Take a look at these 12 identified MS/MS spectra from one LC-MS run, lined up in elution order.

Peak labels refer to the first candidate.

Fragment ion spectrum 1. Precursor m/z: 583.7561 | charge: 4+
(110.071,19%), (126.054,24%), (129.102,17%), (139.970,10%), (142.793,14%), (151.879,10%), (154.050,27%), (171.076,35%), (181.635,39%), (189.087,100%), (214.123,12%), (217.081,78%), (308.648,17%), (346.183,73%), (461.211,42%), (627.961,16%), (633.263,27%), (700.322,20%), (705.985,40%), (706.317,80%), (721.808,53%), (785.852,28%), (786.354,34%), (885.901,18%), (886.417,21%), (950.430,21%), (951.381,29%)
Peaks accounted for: y4 = 346.183, y5 +N(deam) = 461.211, y7 +GD = 633.263, y11 = 951.381, y15²⁺ = 721.808, y16²⁺ +K = 785.852, y18²⁺ +TV = 885.901, y19²⁺ +E = 950.430, y21³⁺ +SE = 705.985, b2 +SE = 217.081, a2 = 189.087, Imm-H = 110.071, y21³⁺ isotope = 706.317, y16²⁺ isotope = 786.354
Call: SESEETVKPEQHGGGFGDN(deam)GGGR - 90%
Formula: C94H142N30O40
Precursor mass error: -2.0 ppm
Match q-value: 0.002

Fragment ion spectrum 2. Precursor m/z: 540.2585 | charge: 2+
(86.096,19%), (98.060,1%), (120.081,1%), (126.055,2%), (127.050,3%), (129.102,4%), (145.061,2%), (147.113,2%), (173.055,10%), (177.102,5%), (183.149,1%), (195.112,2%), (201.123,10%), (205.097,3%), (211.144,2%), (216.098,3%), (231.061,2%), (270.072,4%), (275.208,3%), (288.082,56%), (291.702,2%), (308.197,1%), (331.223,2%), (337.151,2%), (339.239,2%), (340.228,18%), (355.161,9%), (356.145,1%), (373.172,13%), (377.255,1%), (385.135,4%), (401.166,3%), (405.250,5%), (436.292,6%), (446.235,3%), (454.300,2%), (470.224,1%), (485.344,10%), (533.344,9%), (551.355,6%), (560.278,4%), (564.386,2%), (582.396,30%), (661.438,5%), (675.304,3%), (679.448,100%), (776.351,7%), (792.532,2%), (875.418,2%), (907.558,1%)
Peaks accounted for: y4 = 446.235, y5 +N = 560.278, y6 +D = 675.304, y7 +T = 776.351, y8 +V = 875.418, b2 +GF = 205.097, a2 = 177.102, Imm-F = 120.081
Call: GFVTDNPSSR - 85%
Formula: C45H70N14O17
Precursor mass error: -1.7 ppm
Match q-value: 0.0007

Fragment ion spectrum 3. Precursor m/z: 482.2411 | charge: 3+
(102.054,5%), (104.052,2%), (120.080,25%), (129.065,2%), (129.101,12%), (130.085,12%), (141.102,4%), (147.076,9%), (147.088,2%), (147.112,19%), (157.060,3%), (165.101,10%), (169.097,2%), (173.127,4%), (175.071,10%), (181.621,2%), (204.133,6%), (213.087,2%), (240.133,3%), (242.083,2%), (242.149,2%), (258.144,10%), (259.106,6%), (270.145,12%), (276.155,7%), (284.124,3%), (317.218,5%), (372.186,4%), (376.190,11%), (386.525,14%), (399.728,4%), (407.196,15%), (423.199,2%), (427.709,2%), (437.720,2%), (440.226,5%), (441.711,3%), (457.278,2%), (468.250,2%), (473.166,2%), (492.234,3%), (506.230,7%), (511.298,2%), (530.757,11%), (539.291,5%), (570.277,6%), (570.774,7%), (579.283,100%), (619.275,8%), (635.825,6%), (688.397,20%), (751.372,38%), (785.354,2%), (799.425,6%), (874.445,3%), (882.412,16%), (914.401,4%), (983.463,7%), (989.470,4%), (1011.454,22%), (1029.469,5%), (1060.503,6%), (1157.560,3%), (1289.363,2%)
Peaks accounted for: y1 +K = 147.112, y2 +E = 276.155, y3 +M = 407.196, y5 +PD = 619.275, y7 +RV = 874.445, y8 +D = 989.470, y9 +A = 1060.503, y9²⁺ = 530.757, y10 +P = 1157.560, y10²⁺ = 579.283, y10³⁺ = 386.525, y11²⁺ +I = 635.825, b2 +SS = 175.071, y1-H2O = 129.101, y1-NH3 = 130.085, y2-H2O = 258.144, y10-H2O²⁺ = 570.277, y10-NH3²⁺ = 570.774, b2-H2O = 157.060, b3-H2O = 270.145, a2 = 147.076, internal PA-CO = 141.102, internal PA = 169.097, internal PD = 213.087, internal PAD = 284.124, internal PADR = 440.226, internal PDME = 473.166, internal PADRV = 539.291, Imm-E = 102.054, Imm-M = 104.052
Call: SSIPADRVPDMEK - 99%
Formula: C60H101N17O22S
Precursor mass error: -0.9 ppm
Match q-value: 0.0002

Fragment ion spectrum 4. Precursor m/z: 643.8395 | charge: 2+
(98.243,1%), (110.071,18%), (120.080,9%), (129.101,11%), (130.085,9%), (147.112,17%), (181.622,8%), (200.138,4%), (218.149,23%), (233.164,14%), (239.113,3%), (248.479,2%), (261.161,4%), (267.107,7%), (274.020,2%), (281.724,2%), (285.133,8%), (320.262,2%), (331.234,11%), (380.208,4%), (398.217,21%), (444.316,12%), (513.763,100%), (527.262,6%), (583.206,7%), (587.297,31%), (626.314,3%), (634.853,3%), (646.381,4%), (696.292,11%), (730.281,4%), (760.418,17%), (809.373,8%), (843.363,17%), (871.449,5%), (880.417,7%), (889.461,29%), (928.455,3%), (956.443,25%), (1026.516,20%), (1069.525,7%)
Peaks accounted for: y1 +K = 147.112, y2 +A = 218.149, y3 +L = 331.234, y4 +L = 444.316, y6 +SD = 646.381, y7 +N = 760.418, y8 +E = 889.461, y9 +H = 1026.516, y9²⁺ = 513.763, y10²⁺ +F = 587.297, b2 +IF = 261.161, b3 +H = 398.217, b4 +E = 527.262, b7 +NSD = 843.363, b8 +L = 956.443, b9 +L = 1069.525, y1-H2O = 129.101, y1-NH3 = 130.085, y2-H2O = 200.138, y8-H2O = 871.449, b3-H2O = 380.208, a2 = 233.164, a8 = 928.455, internal HE-CO = 239.113, internal HE = 267.107, internal FH = 285.133, Imm-H = 110.071, Imm-F = 120.080
Call: IFHENSDLLAK - 99%
Formula: C58H91N15O18
Precursor mass error: -1.7 ppm
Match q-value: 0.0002
Protein: DNA-directed RNA polymerase subunit beta'' (rpoC2, P56764)

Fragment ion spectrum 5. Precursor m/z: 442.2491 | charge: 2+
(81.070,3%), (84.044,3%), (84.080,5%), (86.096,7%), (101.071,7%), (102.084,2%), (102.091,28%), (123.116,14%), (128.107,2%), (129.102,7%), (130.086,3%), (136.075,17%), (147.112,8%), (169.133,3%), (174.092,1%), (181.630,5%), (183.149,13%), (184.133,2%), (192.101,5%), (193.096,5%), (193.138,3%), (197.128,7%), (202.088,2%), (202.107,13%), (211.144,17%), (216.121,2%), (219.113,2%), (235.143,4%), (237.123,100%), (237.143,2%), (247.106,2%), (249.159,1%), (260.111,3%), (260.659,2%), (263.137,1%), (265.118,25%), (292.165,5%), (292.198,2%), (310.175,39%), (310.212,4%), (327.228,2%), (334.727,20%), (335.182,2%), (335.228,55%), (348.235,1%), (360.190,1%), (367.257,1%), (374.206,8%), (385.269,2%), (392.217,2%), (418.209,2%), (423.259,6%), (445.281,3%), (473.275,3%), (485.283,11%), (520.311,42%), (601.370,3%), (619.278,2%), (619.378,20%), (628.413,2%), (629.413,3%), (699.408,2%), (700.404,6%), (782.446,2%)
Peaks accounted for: y1 +K = 147.112, y2 +Y = 310.175, y3 +I = 423.259, y4 +P = 520.311, y4²⁺ = 260.659, y5 +V = 619.378, y6 +Y = 782.446, b2 +TY = 265.118, y1-H2O = 129.102, y1-NH3 = 130.086, y2-H2O = 292.165, b2-H2O = 247.106, a2 = 237.123, internal VP-CO = 169.133, internal PI-CO = 183.149, internal VP = 197.128, internal PI = 211.144, internal YV-CO = 235.143, internal YV = 263.137, internal VPI = 310.212, internal YVP = 360.190, internal PIY = 374.206, internal YVPI = 473.275, Imm-K-NH3 = 84.080, Imm-L/I = 86.096, Imm-Y = 136.075
Call: TYVPIYK - 99%
Formula: C44H66N8O11
Precursor mass error: -1.6 ppm
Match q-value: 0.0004

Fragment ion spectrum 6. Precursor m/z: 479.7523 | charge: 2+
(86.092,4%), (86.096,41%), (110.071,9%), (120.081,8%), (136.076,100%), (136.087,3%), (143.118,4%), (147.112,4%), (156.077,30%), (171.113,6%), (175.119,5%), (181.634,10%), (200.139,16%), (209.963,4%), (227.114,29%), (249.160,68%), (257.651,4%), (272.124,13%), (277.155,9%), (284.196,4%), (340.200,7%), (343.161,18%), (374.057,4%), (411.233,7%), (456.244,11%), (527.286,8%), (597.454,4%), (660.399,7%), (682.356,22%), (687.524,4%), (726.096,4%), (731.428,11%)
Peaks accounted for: y1 +H = 156.077, y2 +A = 227.114, y3 +I = 340.200, y4 +A = 411.233, y7 +GDV = 682.356, b2 +YL = 277.155, a2 = 249.160, internal LG-CO = 143.118, internal LG = 171.113, internal GDV = 272.124, internal VAI = 284.196, internal GDVA = 343.161, Imm-L/I = 86.096, Imm-H = 110.071, Imm-Y = 136.076
Call: YLGDVAIAH - 99%
Formula: C44H67N11O13
Precursor mass error: -2.0 ppm
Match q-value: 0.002

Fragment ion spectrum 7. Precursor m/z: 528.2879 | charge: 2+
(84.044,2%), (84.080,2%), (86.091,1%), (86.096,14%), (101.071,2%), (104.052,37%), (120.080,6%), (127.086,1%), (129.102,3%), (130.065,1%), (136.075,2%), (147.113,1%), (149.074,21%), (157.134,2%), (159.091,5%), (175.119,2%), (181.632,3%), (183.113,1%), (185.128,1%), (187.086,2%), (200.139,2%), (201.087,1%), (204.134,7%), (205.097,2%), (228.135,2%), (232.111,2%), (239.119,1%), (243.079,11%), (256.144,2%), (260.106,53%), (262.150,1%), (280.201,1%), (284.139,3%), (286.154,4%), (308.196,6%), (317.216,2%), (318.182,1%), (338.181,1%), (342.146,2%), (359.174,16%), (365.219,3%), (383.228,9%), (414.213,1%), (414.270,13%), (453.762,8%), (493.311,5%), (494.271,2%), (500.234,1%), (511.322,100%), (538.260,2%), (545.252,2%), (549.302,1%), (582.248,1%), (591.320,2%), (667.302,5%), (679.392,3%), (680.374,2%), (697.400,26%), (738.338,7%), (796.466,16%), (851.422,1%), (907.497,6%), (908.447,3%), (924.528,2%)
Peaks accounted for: y1 +K = 147.113, y2 +G = 204.134, y3 +I = 317.216, y4 +P = 414.270, y5 +P = 511.322, y6 +W = 697.400, y7 +V = 796.466, y8 +Q = 924.528, b2 +MQ = 260.106, b3 +V = 359.174, b4 +W = 545.252, y1-H2O = 129.102, y6-NH3 = 680.374, y8-NH3 = 907.497, b2-NH3 = 243.079, b3-NH3 = 342.146, a2 = 232.111, internal QV-CO = 200.139, internal QV = 228.135, internal WP-CO = 256.144, internal WP = 284.139, internal VW = 286.154, internal PPI = 308.196, internal PPIG = 365.219, internal QVW = 414.213, internal WPPI = 494.271, Imm-Q-NH3 = 84.044, Imm-K-NH3 = 84.080, Imm-L/I = 86.096, Imm-Q = 101.071, Imm-M = 104.052, Imm-W = 159.091
Call: MQVWPPIGK - 99%
Formula: C50H78N12O11S
Precursor mass error: -2.0 ppm
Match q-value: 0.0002

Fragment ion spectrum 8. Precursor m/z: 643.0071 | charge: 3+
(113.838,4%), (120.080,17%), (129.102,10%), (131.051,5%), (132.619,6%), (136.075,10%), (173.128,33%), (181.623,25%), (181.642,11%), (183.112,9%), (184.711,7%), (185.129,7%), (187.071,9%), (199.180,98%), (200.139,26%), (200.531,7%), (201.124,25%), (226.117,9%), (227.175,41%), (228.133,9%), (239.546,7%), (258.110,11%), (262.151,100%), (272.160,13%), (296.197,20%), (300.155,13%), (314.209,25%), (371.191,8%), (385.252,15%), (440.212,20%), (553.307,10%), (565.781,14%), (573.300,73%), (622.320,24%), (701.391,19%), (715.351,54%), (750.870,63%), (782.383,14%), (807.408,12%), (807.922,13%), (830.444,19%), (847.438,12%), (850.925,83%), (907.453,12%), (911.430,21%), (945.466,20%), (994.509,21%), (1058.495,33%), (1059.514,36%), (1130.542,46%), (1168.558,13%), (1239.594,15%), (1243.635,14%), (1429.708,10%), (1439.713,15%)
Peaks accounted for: y2 +SR = 262.151, y5 +PVD = 573.300, y6 +K = 701.391, y7 +E = 830.444, y8 +D = 945.466, y9 +N = 1059.514, y10 +A = 1130.542, y10²⁺ = 565.781, y11 +L = 1243.635, y11²⁺ = 622.320, y13 +GE = 1429.708, y13²⁺ = 715.351, y14²⁺ +A = 750.870, y15²⁺ +L = 807.408, y16²⁺ +S = 850.925, y17²⁺ +L = 907.453, b2 +LL = 227.175, b3 +S = 314.209, b3-H2O = 296.197, a2 = 199.180, internal LS-CO = 173.128, internal LS-H2O = 183.112, internal LA = 185.129, internal GE = 187.071, internal LS = 201.124, internal AGE = 258.110, internal SLA = 272.160, internal GEL = 300.155, internal LAGE = 371.191
Call: LLSLAGELANDEKPVDSR - 99%
Formula: C82H139N23O30
Precursor mass error: -3.3 ppm
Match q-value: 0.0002
Protein: Importin subunit beta-1 (KPNB1, Q9FJD4)

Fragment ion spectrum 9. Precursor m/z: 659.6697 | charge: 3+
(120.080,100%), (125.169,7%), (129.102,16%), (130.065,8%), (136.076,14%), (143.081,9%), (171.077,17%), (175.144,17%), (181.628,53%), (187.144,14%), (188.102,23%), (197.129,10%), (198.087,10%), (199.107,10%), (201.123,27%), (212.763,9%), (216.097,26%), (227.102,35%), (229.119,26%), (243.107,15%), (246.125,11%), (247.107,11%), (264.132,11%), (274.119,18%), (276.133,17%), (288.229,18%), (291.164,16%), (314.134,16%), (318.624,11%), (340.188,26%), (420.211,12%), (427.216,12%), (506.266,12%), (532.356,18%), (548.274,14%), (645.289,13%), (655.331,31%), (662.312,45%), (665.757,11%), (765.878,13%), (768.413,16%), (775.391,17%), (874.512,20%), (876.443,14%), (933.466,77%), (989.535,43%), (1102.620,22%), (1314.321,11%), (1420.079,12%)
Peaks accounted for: y3 +SGK = 291.164, y4 +E = 420.211, y5 +Q = 548.274, y6 +N = 662.312, y7 +I = 775.391, y8 +T = 876.443, y9 +G = 933.466, b2 +ID = 229.119, b6 = 655.331, b7 +I = 768.413, y1-H2O = 129.102, y6-NH3 = 645.289, y14-NH3²⁺ = 765.878, a2 = 201.123, internal PE-CO = 199.107, internal PE = 227.102, internal NQ = 243.107, internal FQ = 276.133, internal SPE = 314.134, internal PEI = 340.188, internal ISPE = 427.216, Imm-F = 120.080
Call: IDISPEIFQGTINQESGK picked at isotope +1 - 99%
Formula: C86H138N22O31
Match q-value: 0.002

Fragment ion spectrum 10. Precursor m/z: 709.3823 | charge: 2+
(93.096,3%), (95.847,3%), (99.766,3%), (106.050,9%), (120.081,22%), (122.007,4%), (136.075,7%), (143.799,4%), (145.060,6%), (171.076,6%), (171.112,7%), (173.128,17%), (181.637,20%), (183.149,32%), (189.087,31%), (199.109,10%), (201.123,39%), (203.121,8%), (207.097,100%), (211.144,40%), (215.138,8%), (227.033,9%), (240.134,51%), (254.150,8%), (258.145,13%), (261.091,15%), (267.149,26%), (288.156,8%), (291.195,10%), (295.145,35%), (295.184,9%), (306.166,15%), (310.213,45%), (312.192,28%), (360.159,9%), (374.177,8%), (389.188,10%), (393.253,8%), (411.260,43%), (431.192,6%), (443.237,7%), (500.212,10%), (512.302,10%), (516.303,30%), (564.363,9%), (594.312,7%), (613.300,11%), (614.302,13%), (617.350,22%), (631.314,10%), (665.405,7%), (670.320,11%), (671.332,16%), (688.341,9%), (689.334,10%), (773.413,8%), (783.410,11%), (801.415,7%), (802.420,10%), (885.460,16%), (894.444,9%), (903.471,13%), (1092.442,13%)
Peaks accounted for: y1 +S = 106.050, y2 +T = 207.097, y3 +V = 306.166, y5 +PI = 516.303, y6 +T = 617.350, b3 +GTV = 258.145, b4 +M = 389.188, b6 +EL = 631.314, b7 +G = 688.341, b8 +I = 801.415, y2-H2O = 189.087, y3-H2O = 288.156, b3-H2O = 240.134, b5-H2O = 500.212, b6-H2O = 613.300, b7-H2O = 670.320, b8-H2O = 783.410, internal PIV = 310.213, internal ITP = 312.192, internal VME = 360.159, internal MEL = 374.177, internal TPIV = 411.260
Call: GTVMELGITPIVTS - 99%
Formula: C62H108N14O21S
Precursor mass error: -2.4 ppm
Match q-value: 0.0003

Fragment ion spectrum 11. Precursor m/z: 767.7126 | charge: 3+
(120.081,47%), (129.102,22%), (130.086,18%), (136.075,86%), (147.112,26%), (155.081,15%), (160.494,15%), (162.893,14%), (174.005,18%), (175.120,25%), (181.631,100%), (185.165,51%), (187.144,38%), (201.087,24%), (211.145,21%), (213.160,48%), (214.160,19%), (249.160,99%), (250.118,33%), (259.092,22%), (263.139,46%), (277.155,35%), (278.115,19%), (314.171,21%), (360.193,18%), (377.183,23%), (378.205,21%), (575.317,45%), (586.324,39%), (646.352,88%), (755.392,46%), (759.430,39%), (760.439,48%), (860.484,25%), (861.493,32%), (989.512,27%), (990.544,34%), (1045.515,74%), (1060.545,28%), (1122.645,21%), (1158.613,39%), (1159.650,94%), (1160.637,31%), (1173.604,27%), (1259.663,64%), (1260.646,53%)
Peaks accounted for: y1 +K = 147.112, y6 = 575.317, y7 +A = 646.352, y8 +I = 759.430, y9 +T = 860.484, y10 +E = 989.512, y11 +A = 1060.545, b2 +VL = 213.160, b7 = 755.392, y1-H2O = 129.102, y1-NH3 = 130.086, a2 = 185.165, internal LAE = 314.171
Call: VLAELNDPMEEAETIANASGVK - 90%
Formula: C97H161N25O37S
Precursor mass error: -2.0 ppm
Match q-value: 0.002

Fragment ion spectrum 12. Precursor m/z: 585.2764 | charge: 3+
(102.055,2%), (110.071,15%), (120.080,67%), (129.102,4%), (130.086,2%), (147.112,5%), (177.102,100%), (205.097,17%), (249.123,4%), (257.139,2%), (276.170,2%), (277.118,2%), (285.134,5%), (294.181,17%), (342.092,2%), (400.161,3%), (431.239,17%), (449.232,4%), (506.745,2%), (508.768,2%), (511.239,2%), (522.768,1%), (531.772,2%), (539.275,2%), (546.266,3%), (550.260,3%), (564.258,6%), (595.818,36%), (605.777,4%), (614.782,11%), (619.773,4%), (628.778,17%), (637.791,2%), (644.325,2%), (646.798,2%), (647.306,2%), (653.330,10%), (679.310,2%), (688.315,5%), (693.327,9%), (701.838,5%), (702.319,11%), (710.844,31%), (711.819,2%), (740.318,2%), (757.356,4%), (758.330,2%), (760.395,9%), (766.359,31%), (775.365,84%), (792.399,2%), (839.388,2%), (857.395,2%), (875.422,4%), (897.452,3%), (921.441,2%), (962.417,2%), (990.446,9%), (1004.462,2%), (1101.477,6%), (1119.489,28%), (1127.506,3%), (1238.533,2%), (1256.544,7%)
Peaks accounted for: y1 +K = 147.112, y2 +F = 294.181, y3 +H = 431.239, y4 +D = 546.266, y5 +F = 693.327, y6 +V = 792.399, y7 +E = 921.441, y8²⁺ +R = 539.275, y9²⁺ +I = 595.818, y10²⁺ +D = 653.330, y11²⁺ +D = 710.844, y12²⁺ +E = 775.365, b2 +GF = 205.097, b8 = 962.417, y1-H2O = 129.102, y1-NH3 = 130.086, y2-H2O = 276.170, y10-H2O²⁺ = 644.325, y11-H2O²⁺ = 701.838, y12-H2O²⁺ = 766.359, a2 = 177.102, internal FE-CO = 249.123, internal HF-CO = 257.139, internal FE = 277.118, internal HF = 285.134, internal FDH = 400.161, Imm-E = 102.055, Imm-H = 110.071, Imm-F = 120.080
Call: GFEDDIREVFDHFK - 99%
Formula: C80H112N20O25
Precursor mass error: -1.9 ppm
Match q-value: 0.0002
Protein: DEAD-box ATP-dependent RNA helicase 35 (RH35, Q9LU46)

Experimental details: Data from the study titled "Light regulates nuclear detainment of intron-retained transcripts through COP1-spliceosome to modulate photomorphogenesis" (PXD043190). The sample was sourced from Arabidopsis thaliana. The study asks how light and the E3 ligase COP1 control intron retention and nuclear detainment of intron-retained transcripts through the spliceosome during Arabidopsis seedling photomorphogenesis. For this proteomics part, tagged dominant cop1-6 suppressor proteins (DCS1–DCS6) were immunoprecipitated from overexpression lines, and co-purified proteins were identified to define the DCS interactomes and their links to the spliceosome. Proteins were cut into peptides with trypsin. Instrument used: Orbitrap Fusion. Fragmentation used: HCD.